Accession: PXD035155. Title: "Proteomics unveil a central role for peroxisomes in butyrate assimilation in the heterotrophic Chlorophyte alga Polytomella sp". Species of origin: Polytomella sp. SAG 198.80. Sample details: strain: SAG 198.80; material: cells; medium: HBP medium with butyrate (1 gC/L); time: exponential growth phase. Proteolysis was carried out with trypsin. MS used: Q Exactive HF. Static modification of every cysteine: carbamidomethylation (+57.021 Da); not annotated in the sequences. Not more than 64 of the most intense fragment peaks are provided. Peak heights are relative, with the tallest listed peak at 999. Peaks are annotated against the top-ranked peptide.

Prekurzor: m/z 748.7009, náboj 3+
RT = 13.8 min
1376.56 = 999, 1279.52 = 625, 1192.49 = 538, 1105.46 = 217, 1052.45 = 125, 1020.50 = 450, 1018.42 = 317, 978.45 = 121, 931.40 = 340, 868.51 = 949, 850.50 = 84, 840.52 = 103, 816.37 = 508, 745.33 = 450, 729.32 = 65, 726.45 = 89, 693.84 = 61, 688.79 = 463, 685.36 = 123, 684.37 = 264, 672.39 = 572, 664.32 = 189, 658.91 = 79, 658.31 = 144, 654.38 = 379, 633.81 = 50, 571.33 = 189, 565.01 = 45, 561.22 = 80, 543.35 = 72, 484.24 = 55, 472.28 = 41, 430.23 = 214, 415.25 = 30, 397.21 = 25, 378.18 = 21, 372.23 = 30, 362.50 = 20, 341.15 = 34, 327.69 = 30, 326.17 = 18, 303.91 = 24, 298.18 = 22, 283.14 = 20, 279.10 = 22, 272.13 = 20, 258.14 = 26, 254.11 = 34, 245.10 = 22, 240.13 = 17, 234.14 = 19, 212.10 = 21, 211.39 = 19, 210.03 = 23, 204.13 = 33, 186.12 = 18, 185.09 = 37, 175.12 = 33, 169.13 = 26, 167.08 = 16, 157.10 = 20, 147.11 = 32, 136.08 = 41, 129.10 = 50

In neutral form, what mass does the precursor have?
Computed: 2243.081 Da. Method: (m/z − 1.00728) × 3.

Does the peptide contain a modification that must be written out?
No reportable modification.

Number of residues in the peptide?
Number of residues: 22.

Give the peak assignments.
1376.56 [y14], 868.51 [b8], 1279.52 [y13], 672.39 [b6], 1192.49 [y12], 816.37 [y8], 688.79 [y14^2], 745.33 [y7], 654.38 [b6-18], 931.40 [y9], 1018.42 [y10], 1105.46 [y11], 658.31 [y6], 850.50 [b8-18], 561.22 [internal PSSSSD], 729.32 [y15-18^2], 484.24 [y4], 129.10 [y1-18], 136.08 [imm(Y)], 472.28 [b4], 185.09 [internal PS], 147.11 [y1], 327.69 [b6-18^2], 258.14 [b2], 397.21 [y3], 298.18 [internal VTP], 157.10 [internal PS-28], 234.14 [y2], 240.13 [b2-18], 167.08 [internal PS-18]

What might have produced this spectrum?
KETLVTPVPSSSSDASSSSYSK
Chance of being right: 99%